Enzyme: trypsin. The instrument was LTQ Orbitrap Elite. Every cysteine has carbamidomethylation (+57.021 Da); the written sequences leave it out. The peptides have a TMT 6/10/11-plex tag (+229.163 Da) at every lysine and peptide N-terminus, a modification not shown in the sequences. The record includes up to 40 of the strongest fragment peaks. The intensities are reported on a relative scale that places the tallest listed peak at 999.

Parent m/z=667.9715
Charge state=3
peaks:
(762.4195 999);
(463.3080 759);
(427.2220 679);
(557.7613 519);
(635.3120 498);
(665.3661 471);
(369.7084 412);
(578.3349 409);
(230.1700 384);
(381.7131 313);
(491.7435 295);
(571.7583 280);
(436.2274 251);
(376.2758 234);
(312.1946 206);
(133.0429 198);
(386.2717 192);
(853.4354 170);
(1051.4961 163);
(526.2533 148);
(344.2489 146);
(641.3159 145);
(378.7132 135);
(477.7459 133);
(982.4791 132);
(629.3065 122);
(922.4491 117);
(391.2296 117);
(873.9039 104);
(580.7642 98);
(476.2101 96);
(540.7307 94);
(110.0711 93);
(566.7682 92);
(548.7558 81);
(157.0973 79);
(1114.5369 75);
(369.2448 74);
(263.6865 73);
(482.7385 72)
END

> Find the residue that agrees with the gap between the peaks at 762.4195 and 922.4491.
That is a gap of 160.0296, so it matches cysteine (C) with carbamidomethylation (residue mass 160.0306).

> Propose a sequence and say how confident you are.
RPAS[Phospho]DDECPSDSK
Certainty: 0.99
Not ruled out: none found

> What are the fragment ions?
m/z 133.0429: C(cam) immonium
m/z 230.1700: intact tag
m/z 312.1946: b4-H3PO4(2+)
m/z 369.7084: b5-H3PO4(2+)
m/z 376.2758: y1
m/z 381.7131: y5(2+)
m/z 386.2717: b1
m/z 427.2220: b6-H3PO4(2+)
m/z 463.3080: y2
m/z 476.2101: b6(2+)
m/z 491.7435: b7-H3PO4(2+)
m/z 526.2533: y7(2+)
m/z 540.7307: b7(2+)
m/z 571.7583: b8-H3PO4(2+)
m/z 578.3349: y3
m/z 635.3120: p-H3PO4(3+)
m/z 665.3661: y4
m/z 762.4195: y5
m/z 853.4354: b6-H3PO4
m/z 922.4491: y6
m/z 982.4791: b7-H3PO4
m/z 1051.4961: y7

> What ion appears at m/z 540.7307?
m/z 540.7307 is due to b7(2+), that is, the first 7 residues (RPASDDE), charge 2+.

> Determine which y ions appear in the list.
y1, y2, y3, y4, y5, y6 and y7.

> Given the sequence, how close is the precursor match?
Compared with the calculated m/z (667.9712), the error amounts to +0.5 ppm.